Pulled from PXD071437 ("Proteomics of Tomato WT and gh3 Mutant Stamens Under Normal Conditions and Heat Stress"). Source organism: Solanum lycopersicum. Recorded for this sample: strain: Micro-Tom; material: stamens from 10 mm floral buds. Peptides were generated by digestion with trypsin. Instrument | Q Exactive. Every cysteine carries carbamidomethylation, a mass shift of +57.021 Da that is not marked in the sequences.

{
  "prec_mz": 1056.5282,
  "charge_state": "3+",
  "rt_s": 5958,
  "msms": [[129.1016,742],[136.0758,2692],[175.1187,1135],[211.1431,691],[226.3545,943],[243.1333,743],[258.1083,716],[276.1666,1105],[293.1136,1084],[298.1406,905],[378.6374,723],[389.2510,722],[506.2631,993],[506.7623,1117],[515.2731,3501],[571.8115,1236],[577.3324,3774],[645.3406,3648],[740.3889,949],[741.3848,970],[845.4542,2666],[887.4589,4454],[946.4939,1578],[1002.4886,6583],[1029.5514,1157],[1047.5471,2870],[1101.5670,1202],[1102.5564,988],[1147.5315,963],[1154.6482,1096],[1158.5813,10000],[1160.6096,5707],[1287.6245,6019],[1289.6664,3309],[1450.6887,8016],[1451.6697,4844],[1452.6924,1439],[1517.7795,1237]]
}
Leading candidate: RTLSSTAQTTIEIDSLYEGVDFYSTITR
Posterior probability: 99%
Other candidates: none found
Modifications: none
Mass error: -1.3 ppm
Matched intensity: 81%
Backbone bonds with an ion: 17 of 27
Order taken from the database: R1-Q8, I13-D14, S15-L16, S24-T25
Peak assignments: 1158.5813 is y10, 1450.6887 is y12, 1002.4886 is y8, 1287.6245 is y11, 1160.6096 is b11, 887.4589 is y7, 577.3324 is y5, 645.3406 is b12++, 515.2731 is b10-H2O++, 1289.6664 is b12, 1047.5471 is b10, 136.0758 is imm(Y), 845.4542 is b8, 946.4939 is b9, 1517.7795 is b14, 571.8115 is b11-H2O++, 1101.5670 is y9, 175.1187 is y1, 276.1666 is y2, 293.1136 is internal-YE, 1102.5564 is y19-H2O++, 740.3889 is y6, 243.1333 is internal-IE, 389.2510 is y3